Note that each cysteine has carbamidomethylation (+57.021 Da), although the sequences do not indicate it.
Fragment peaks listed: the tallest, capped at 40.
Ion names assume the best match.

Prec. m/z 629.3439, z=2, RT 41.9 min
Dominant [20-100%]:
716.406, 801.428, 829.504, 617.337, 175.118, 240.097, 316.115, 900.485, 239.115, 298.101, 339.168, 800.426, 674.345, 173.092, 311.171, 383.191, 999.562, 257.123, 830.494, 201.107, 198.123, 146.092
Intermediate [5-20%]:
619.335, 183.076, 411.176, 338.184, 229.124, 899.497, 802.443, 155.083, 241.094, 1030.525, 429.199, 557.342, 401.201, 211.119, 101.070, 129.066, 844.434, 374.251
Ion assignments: 175.12 -> y1 +R, 374.25 -> y3 +AK, 617.34 -> y5 +NE, 716.41 -> y6 +V, 316.12 -> b3 +EAD, 429.20 -> b4 +L, 183.08 -> b2-H2O, 298.10 -> b3-H2O, 173.09 -> a2, 401.20 -> a4
ID: EADLLVNEAKR
Confidence: almost certain, 99%
Lower-ranked matches: none in contention
Modified residues: none | Mass error: +0.6 ppm | Intensity explained: 34% | Bond coverage: 6 of 10 | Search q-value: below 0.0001 | Protein's organism: Streptococcus pneumoniae | Stretches of unproven order: E1-D3, N7-E8, A9-K10

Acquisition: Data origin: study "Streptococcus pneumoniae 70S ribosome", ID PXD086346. Biological source: Streptococcus pneumoniae TIGR4. Sample details: strain: TIGR4; material: purified 70S ribosome; genotype: wild type; extract: in-gel trypsin digest, three gel slices. The enzyme used for digestion was trypsin. Instrument of acquisition: Q Exactive HF.